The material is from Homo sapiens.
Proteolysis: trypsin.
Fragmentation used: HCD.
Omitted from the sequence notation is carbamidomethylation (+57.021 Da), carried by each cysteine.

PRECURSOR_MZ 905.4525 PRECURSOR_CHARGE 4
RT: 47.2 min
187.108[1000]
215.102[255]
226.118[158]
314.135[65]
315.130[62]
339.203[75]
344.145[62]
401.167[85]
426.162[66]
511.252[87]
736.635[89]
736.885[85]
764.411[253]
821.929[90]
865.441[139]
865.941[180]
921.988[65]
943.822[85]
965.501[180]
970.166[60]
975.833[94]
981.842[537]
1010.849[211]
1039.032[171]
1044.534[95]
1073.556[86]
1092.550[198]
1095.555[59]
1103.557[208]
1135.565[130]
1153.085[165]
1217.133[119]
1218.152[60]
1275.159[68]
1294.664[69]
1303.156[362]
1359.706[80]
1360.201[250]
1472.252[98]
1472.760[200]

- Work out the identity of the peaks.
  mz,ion
764.411,y13^2
821.929,y14^2
865.441,y15^2
921.988,y16^2
965.501,y17^2
1039.032,y18^2
1103.557,y19^2
1153.085,y20^2
1217.133,y21^2
1303.156,y23^2
1359.706,y24^2
1472.252,y26^2
981.842,y26^3
1010.849,y27^3
1044.534,y28^3
1073.556,y29^3
1092.550,y30^3
1135.565,y31^3
215.102,b2
344.145,b3
401.167,b4
187.108,a2
226.118,internal-PQ
339.203,internal-PQI
511.252,internal-PQIGD
865.941,y15^2 iso1
1360.201,y24^2 iso1
1472.760,y26^2 iso1

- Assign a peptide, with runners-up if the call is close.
  1. DVEGSTSPQIGDKVEFSISDKQRPGQQVATCVR (confidence 99%)

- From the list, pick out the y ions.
  y13, y14, y15, y16, y17, y18, y19, y20, y21, y23, y24, y26, y27, y28, y29, y30 and y31.

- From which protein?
  Cold shock domain-containing protein E1 (CSDE1, O75534), residues 476 to 508.

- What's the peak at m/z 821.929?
  The peak at m/z 821.929 belongs to y14^2, i.e. the last 14 residues (DKQRPGQQVATCVR), charge 2+.